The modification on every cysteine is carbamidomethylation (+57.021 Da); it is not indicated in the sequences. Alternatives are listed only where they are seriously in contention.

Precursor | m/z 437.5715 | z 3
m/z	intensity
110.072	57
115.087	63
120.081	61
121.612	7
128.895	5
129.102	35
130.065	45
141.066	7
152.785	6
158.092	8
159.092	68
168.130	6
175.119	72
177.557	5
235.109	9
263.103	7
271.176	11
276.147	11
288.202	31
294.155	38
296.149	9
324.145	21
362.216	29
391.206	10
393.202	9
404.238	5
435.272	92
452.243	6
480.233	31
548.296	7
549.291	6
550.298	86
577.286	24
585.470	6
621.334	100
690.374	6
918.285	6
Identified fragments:
110.07	immonium H
120.08	immonium F
129.10	a2
158.09	y1-NH3
159.09	immonium W
175.12	y1
235.11	internal DF-CO
263.10	internal DF
271.18	y2-NH3
276.15	b3-H2O
288.20	y2
294.16	b3
296.15	internal HW-CO
324.15	internal HW
435.27	y3
452.24	a4
480.23	b4
549.29	a5
550.30	y4
577.29	b5
621.33	y5
690.37	b6
Sequences that fit:
* GVHWPLADFLR 0.99
Modified residues: none
Chemical formula: C63H91N17O14
Calculated mass: 1309.6931 Da
Explained intensity: 79%
Cleavages seen: 8 of 10
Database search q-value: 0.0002
Observed mass: 1309.693 Da
Stretches of unproven order: G1-H3

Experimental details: The sample analysed here came from Taeniopygia guttata. The study characterises the germline-restricted chromosome (GRC) of the zebra finch and tests whether GRC-linked gene paralogs are translated. Testes from seven males and ovaries from two females were analysed by gel-fractionated shotgun proteomics, searching for peptides specific to GRC-linked versus autosomal paralogs. Recorded for this sample: run type: fraction series; extract: RIPA buffer protein extract, SDS-PAGE in-gel tryptic digest. The enzyme used for digestion was trypsin. Fragmentation was carried out by HCD, with Q Exactive as the instrument.